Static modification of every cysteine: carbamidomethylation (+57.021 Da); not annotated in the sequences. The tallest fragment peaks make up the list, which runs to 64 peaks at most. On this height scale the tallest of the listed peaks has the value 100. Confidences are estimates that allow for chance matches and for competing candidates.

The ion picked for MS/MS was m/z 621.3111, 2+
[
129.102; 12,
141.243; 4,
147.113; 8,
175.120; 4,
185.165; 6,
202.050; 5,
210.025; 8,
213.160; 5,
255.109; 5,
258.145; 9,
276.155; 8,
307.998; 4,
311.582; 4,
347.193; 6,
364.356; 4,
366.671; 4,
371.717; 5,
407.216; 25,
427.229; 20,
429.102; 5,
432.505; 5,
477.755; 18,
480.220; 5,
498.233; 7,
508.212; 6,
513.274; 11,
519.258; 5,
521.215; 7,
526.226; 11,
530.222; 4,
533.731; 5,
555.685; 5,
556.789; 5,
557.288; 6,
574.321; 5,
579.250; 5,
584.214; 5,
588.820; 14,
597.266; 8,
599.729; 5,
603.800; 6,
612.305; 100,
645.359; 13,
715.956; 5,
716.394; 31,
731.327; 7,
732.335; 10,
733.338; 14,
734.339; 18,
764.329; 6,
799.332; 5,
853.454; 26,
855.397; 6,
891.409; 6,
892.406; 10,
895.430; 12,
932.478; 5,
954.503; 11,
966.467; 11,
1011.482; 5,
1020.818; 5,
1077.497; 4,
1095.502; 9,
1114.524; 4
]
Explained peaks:
y1+ 147.113
y2+ 276.155
y3+ 347.193
y5+ 574.321
y6+ 645.359
y7+ 716.394
y8+ 853.454
y8++ 427.229
y9+ 954.503
y9++ 477.755
y10++ 513.274
y11++ 556.789
b5+ 526.226
b6+ 597.266
b9+ 895.430
b10+ 966.467
b11+ 1095.502
y1-H2O+ 129.102
y2-H2O+ 258.145
b5-H2O+ 508.212
b6-H2O+ 579.250
b8-H2O+ 764.329
b11-H2O+ 1077.497
a5+ 498.233
p-H2O++ 612.305
y11++ isotope 557.288
Suggested sequence: ESATHAANLAEK (0.99)
Calculated monoisotopic mass: 1240.6048 Da | Precursor mass error: +2.3 ppm | From protein: Methyl-accepting transducer domain-containing protein (cbdbA727, A0A916NZ72) | Protein positions: 57-68 | Taxon: Dehalococcoides mccartyi | Observed mass: 1240.608 Da | Order taken from the database: N8-L9

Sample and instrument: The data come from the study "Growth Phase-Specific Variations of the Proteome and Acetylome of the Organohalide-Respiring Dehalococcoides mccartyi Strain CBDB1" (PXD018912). Species sampled: Dehalococcoides mccartyi CBDB1. Recorded for this sample: strain: CBDB1; material: cells; medium: carbonate-buffered synthetic medium with acetate, hydrogen and 1,2,3-trichlorobenzene. For digestion, trypsin was used.